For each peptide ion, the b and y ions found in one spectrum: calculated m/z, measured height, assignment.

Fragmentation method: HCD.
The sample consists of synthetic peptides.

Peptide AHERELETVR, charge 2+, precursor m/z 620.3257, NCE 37
```
175.119 / 100 = y1
209.103 / 78 = b2
338.146 / 17 = b3
375.235 / 28 = y3
433.212 / 10 = b7^2
451.756 / 41 = y7^2
483.736 / 16 = b8^2
516.278 / 11 = y8^2
584.807 / 13 = y9^2
617.362 / 19 = y5
736.374 / 8 = b6
746.404 / 26 = y6
865.416 / 31 = b7
966.464 / 25 = b8
1065.532 / 9 = b9
```

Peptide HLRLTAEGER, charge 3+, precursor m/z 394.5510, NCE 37
```
175.119 / 100 = y1
181.095 / 2 = y3^2
204.129 / 41 = b3^2
251.150 / 31 = b2
260.671 / 4 = b4^2
304.162 / 6 = y2
311.195 / 13 = b5^2
346.714 / 6 = b6^2
361.183 / 86 = y3
407.251 / 12 = b3
411.235 / 5 = b7^2
439.746 / 6 = b8^2
466.251 / 19 = y8^2
490.226 / 41 = y4
520.335 / 5 = b4
522.793 / 95 = y9^2
561.263 / 48 = y5
621.383 / 7 = b5
662.310 / 37 = y6
692.420 / 6 = b6
775.394 / 36 = y7
821.463 / 3 = b7
878.484 / 4 = b8
```

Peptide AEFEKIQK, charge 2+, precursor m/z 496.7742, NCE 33
```
147.113 / 28 = y1
201.087 / 73 = b2
275.171 / 22 = y2
348.155 / 11 = b3
388.255 / 24 = y3
396.734 / 54 = y6^2
461.256 / 15 = y7^2
477.198 / 9 = b4
516.350 / 37 = y4
605.293 / 5 = b5
645.393 / 44 = y5
718.377 / 11 = b6
792.461 / 100 = y6
846.436 / 5 = b7
921.504 / 9 = y7
```

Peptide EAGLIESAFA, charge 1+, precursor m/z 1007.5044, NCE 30
```
201.087 / 9 = b2
237.123 / 14 = y2
258.108 / 51 = b3
371.193 / 100 = b4
484.277 / 31 = b5
613.319 / 12 = b6
637.319 / 6 = y6
700.351 / 10 = b7
771.388 / 14 = b8
```